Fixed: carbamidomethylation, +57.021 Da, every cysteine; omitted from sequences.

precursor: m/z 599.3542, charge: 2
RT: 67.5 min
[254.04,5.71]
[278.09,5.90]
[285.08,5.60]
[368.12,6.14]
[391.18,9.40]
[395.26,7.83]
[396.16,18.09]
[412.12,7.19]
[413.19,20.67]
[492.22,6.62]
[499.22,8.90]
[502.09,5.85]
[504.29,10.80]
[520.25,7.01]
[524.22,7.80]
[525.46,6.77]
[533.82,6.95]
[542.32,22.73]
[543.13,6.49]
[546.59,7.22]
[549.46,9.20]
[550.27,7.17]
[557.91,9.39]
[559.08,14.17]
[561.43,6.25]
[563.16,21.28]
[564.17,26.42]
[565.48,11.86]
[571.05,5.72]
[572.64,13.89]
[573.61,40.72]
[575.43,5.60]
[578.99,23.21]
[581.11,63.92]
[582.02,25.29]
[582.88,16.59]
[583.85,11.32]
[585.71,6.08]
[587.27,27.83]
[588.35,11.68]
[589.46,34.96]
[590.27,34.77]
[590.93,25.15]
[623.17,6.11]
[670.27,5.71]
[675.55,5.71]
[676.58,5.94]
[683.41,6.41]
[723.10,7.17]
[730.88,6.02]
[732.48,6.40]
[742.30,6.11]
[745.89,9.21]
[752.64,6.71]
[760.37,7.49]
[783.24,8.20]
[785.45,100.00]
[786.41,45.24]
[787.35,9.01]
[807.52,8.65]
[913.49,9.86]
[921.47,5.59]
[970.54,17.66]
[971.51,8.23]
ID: GGIGQPLALLMK
Estimated probability: 0.99
Mass error: -1.1 ppm | Explained intensity: 33% | Backbone bonds with an ion: 8 of 11 | Observed mass: 1196.694 Da
Marked peaks: 278.09: y2 | 391.18: y3 | 504.29: y4 | 575.43: y5 | 785.45: y7 | 913.49: y8 | 970.54: y9 | 542.32: y10²⁺ | 285.08: b4 | 413.19: b5 | 807.52: b9 | 395.26: b5-H2O | 396.16: b5-NH3 | 492.22: b6-H2O | 786.41: y7 isotope | 971.51: y9 isotope

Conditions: The proteins were cleaved with trypsin. Tandem mass spectra were obtained by CID. MS2 resolution: low (0.5 m/z tolerance).